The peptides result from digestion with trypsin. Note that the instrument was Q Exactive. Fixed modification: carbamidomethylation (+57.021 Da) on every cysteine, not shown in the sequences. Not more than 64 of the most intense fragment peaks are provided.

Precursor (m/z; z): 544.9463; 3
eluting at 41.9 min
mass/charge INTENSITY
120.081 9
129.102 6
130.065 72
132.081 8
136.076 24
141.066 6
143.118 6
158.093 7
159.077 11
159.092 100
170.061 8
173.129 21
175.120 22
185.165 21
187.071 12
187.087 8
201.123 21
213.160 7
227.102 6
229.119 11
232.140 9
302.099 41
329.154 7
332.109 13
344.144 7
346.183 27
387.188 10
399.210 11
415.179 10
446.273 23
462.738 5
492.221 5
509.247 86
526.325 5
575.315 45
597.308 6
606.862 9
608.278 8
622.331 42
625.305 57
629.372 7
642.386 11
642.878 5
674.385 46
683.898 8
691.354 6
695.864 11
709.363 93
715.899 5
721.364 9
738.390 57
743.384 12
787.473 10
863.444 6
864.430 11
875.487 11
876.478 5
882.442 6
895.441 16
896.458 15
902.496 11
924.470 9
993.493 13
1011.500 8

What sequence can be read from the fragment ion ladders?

Precursor (3+) at m/z 544.9463: neutral mass 1631.817 Da.

y ions in order from the C-terminus, measured from water plus a proton (19.018):
y1 175.120: +156.102 = R
y2 232.140: +57.020 = G
y3 346.183: +114.043 = N
y4 509.247: +163.064 = Y
y5 622.331: +113.084 = L/I
y6 709.363: +87.032 = S
y7 895.441: +186.078 = W
MH+ minus the last y ion: 737.38 = unidentified residues

For the b series, read from the N-terminus and start from a proton (1.007):
b(n) 399.210: +398.203 = unidentified residues
b(n) 625.305: +226.095 = a mass that would fit E + P
b(n) 738.390: +113.085 = L/I
b(n) 924.470: +186.080 = W
b(n) 1011.500: +87.030 = S

The steps fix {398.203}{226.095}LWSLYNGR, where a mass stands for residues that they leave open. I and L are not distinguished.

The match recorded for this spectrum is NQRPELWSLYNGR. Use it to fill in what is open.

NQR weighs 398.203, for the gap of 398.203.
PE weighs 226.095, for the gap of 226.095.
Peptide mass: 1631.817 Da (calculated).

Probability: 99%
Marked peaks: {"immonium W": 159.092, "y6": 709.363, "y4": 509.247, "b6": 738.390, "b5": 625.305, "y5": 622.331, "y3": 346.183, "immonium Y": 136.076, "y1": 175.120, "SL internal": 201.123, "SL-CO internal": 173.129, "y7": 895.441, "b8-H2O": 993.493, "y11^2+": 695.864, "b3": 399.210, "b7": 924.470, "y2": 232.140, "b6-NH3": 721.364, "b8": 1011.500, "b5-NH3": 608.278, "y3-NH3": 329.154, "y1-NH3": 158.093, "a5": 597.308, "PE internal": 227.102, "y6-H2O": 691.354, "b7^2+": 462.738, "y4-NH3": 492.221}
Further peaks fit a co-eluting peptide: ADDLVEGLTR/2 at m/z 544.78, with b2 187.071, b3 302.099, b4 415.179, y4 446.273, y5 575.315, y6 674.385, y7 787.473, y8 902.496